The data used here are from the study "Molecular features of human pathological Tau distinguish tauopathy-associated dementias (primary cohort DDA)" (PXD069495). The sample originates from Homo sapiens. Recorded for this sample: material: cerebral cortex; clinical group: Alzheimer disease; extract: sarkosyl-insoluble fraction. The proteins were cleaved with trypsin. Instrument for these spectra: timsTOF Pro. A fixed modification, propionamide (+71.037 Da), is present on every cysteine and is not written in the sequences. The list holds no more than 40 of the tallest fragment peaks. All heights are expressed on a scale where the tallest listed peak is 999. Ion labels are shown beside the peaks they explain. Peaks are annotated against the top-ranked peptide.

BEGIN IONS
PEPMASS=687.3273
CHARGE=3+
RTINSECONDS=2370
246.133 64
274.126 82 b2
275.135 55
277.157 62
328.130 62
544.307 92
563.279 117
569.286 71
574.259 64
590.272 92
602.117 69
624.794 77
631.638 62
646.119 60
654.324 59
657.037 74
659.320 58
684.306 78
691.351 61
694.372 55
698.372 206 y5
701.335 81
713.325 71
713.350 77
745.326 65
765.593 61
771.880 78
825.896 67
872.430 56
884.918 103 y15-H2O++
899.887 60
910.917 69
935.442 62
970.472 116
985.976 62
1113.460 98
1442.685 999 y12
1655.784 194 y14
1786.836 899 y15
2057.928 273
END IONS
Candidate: CVMNVPSLCGTDHTERR (90%)
Formula: C82H138N28O28S3 | Bonds covered: 4 of 16 | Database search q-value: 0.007 | Protein match: Protein kinase C beta type (PRKCB, P05771) | Precursor neutral mass: 2058.960 Da | Order taken from the database: C1-V2, N4-V5, P6-D12, H13-R17